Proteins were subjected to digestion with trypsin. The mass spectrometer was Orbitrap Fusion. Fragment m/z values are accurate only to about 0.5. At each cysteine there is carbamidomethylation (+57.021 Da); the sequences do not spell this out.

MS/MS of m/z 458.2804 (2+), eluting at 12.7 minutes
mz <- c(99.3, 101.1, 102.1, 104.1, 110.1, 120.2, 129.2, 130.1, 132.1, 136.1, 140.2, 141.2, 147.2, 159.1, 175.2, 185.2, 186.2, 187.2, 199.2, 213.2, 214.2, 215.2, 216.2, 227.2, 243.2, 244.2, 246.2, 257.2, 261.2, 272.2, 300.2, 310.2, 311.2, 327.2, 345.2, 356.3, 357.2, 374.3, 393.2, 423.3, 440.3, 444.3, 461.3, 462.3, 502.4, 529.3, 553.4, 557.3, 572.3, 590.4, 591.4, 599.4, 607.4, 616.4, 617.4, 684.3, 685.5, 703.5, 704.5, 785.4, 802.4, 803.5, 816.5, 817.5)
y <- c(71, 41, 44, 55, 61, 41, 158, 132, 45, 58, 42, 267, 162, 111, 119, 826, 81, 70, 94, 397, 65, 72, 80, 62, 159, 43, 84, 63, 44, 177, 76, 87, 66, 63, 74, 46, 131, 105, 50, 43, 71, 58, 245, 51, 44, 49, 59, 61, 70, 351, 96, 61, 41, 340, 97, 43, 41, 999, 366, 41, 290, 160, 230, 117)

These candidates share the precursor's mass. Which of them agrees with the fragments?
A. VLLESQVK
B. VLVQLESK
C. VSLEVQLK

Answer: A
The b and y ion matches total 8 for A, 6 for B and 6 for C.

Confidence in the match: 0.99
Peak labels:
y1-H2O 129.2
y1 147.2
a2 185.2
b2 213.2
y2 246.2
y3-H2O 356.3
y3-NH3 357.2
y3 374.3
y4-NH3 444.3
y4 461.3
y4 13C 462.3
y5-H2O 572.3
y5 590.4
y5 13C 591.4
y6 703.5
y6 13C 704.5
y7 816.5
y7 13C 817.5